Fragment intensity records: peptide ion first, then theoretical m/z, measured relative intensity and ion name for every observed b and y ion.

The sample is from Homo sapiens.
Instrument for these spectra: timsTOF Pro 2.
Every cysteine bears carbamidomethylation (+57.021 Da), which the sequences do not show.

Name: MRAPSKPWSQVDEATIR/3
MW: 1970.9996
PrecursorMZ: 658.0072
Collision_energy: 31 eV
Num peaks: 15
288.203 34 y2
460.288 33 y4
477.753 100 b8 2+
521.269 34 b9 2+
543.271 47 b5
585.298 16 b10 2+
589.330 13 y5
651.328 34 y11 2+
671.366 59 b6
704.357 14 y6
803.426 27 y7
931.484 42 y8
1018.516 30 y9
1204.596 52 y10
1301.648 63 y11

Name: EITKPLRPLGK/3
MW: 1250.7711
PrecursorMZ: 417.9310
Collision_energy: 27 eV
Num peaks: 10
317.218 83 y3
390.758 87 y7 2+
414.271 88 y4
419.761 67 b7 2+
454.806 37 y8 2+
472.277 35 b4
553.340 74 b10 2+
570.372 45 y5
683.456 51 y6
780.509 100 y7

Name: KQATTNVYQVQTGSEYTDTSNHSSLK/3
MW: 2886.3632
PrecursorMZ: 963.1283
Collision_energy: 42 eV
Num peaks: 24
372.206 65 b7 2+
429.246 12 b4
434.261 28 y4
437.225 53 y8 2+
517.767 98 b9 2+
545.262 73 y10 2+
567.301 45 b10 2+
571.320 12 y5
626.794 100 y11 2+
685.363 35 y6
691.315 13 y12 2+
743.405 71 b7
772.395 80 y7
813.866 89 y15 2+
906.468 12 b8
988.469 13 y9
1034.526 29 b9
1089.517 11 y10
1133.595 29 b10
1252.580 23 y11
1316.112 24 y24 2+
1381.623 26 y12
1525.677 27 y14
1626.724 11 y15

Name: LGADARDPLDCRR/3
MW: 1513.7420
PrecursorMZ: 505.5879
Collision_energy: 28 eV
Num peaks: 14
246.129 29 y3 2+
303.642 16 y4 2+
360.185 31 y5 2+
408.711 100 y6 2+
428.214 5 b5
466.224 31 y7 2+
491.251 12 y3
579.793 37 y9 2+
584.315 14 b6
670.822 19 b12 2+
699.342 41 b7
701.336 30 y12 2+
719.362 6 y5
1024.506 22 b10

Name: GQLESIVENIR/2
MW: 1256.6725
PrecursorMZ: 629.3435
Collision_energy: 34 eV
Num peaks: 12
186.087 19 b2
299.171 10 b3
402.246 21 y3
515.246 50 b5
531.289 89 y4
628.330 17 b6
630.357 100 y5
743.441 47 y6
830.473 20 y7
959.516 8 y8
970.484 17 b9
1072.600 63 y9

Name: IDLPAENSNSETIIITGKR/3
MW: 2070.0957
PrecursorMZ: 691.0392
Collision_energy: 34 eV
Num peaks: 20
360.235 9 y3
400.771 10 y7 2+
461.283 21 y4
559.332 53 y10 2+
574.367 57 y5
639.335 32 b6
659.870 53 y12 2+
687.451 20 y6
781.413 11 y14 2+
800.535 32 y7
816.931 47 y15 2+
865.458 100 y16 2+
901.583 10 y8
922.000 49 y17 2+
1030.625 56 y9
1117.658 19 y10
1231.700 31 y11
1318.733 9 y12
1432.775 9 y13
1632.855 9 y15

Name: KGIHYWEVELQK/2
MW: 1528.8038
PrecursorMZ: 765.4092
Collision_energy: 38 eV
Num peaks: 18
275.171 100 y2
299.208 72 b3
388.255 52 y3
436.267 90 b4
517.298 34 y4
599.330 27 b5
616.366 13 y5
745.409 46 y6
785.409 55 b6
914.452 40 b7
931.488 40 y7
1013.520 28 b8
1094.552 42 y8
1142.563 60 b9
1231.611 12 y9
1255.647 13 b10
1383.706 31 b11
1401.716 54 y11

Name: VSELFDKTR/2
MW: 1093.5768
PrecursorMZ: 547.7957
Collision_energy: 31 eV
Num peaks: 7
276.167 85 y2
404.262 15 y3
519.289 51 y4
666.357 100 y5
779.441 59 y6
908.484 15 y7
995.516 67 y8